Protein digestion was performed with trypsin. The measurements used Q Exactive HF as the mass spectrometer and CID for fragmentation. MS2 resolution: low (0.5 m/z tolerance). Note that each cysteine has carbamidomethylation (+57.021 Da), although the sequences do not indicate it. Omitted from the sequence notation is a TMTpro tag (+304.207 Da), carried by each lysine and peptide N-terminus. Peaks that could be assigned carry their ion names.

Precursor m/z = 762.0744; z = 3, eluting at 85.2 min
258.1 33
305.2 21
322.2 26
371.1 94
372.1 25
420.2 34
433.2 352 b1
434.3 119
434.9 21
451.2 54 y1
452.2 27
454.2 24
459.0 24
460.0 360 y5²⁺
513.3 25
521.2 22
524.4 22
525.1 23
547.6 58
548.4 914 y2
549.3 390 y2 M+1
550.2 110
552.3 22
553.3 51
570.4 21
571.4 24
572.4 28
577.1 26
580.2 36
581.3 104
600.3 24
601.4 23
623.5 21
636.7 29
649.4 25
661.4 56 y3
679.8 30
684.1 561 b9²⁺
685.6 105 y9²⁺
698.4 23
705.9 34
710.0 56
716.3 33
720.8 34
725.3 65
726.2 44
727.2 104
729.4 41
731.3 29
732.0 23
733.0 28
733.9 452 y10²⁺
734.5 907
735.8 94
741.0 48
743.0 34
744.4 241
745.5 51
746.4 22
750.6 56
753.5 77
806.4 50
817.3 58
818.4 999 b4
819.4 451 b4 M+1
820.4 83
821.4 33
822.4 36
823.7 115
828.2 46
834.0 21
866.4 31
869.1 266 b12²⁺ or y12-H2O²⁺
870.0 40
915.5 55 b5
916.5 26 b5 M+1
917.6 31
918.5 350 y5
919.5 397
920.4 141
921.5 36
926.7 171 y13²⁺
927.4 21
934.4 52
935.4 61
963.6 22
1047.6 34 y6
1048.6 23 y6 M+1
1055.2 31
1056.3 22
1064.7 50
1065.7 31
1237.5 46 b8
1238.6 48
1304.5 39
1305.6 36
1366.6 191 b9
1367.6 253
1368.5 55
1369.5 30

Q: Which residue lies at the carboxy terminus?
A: K, that is, lysine.

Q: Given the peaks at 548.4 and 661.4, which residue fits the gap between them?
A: For a gap of 113.0, the match is leucine or isoleucine (L/I), with residue mass 113.1.

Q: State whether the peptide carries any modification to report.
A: No reportable modification.

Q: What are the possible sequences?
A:
* QPCQPPPQEPCIPK: very strong

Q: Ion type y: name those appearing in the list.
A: y1, y2, y3, y5, y6, y9, y10 and y13.

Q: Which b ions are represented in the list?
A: b1, b4, b5, b8 and b9.

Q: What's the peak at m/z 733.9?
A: Peak m/z 733.9 -> y10²⁺: the last 10 residues (PPPQEPCIPK), charge 2+.